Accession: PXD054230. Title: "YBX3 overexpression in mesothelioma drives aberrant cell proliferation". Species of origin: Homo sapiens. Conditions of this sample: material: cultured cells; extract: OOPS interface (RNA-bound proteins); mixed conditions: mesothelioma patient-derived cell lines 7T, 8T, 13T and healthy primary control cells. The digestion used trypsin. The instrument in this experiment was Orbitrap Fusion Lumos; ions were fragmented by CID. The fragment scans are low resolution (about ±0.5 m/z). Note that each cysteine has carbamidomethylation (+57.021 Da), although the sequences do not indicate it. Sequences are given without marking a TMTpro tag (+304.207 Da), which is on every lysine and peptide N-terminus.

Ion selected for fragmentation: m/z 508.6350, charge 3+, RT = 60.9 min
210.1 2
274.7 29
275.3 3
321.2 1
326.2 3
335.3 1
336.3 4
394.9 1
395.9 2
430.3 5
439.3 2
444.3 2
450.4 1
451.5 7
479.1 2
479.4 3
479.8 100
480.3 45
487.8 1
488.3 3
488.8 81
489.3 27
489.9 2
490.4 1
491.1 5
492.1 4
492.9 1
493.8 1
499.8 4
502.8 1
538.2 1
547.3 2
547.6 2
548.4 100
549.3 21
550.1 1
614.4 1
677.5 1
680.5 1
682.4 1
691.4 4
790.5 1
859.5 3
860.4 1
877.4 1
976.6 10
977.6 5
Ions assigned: y1 +K = 451.5 | y2 +P = 548.4 | y2++ = 274.7 | b4 = 691.4 | b5++ +V = 395.9 | b6++ +S = 439.3 | b7 +V = 976.6 | b7++ = 488.8 | b6-H2O = 859.5 | b6-H2O++ = 430.3 | b7-H2O++ = 479.8 | y2 iso1 = 549.3 | b6-H2O iso1 = 860.4 | b7 iso1 = 977.6
Candidate: GDVDVSVPK [fair, 80%]; or SRQNWPK [speculative, 15%]
The fragments do not clearly separate these candidates.
Precursor neutral mass: 1522.883 Da